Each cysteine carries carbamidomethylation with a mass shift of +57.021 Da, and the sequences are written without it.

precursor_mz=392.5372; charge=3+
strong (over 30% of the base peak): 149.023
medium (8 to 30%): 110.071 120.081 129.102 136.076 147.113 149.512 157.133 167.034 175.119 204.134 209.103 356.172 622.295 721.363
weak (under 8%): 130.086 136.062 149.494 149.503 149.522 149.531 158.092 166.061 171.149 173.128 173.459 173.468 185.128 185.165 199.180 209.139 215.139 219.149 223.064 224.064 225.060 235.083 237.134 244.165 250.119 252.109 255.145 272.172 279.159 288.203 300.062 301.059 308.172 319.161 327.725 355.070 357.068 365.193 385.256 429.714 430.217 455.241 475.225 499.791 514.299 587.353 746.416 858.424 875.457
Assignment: VFAHVFNGER
Reliability: 99%
Precursor neutral mass: 1174.590 Da
Order not fixed by the main ion series: V1-A3, N7-E9
Peaks accounted for: 110.07 (immonium H) | 120.08 (immonium F) | 158.09 (y1-NH3) | 175.12 (y1) | 219.15 (a2) | 308.17 (AHV internal) | 356.17 (FAH internal) | 429.71 (y7(2+)) | 430.22 (y7(2+) iso1) | 455.24 (b4) | 475.23 (y4) | 622.30 (y5) | 721.36 (y6) | 858.42 (y7)

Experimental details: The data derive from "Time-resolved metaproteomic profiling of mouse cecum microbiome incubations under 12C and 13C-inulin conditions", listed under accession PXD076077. Protease: trypsin. MS2 spectra: HCD, acquired on Orbitrap Fusion.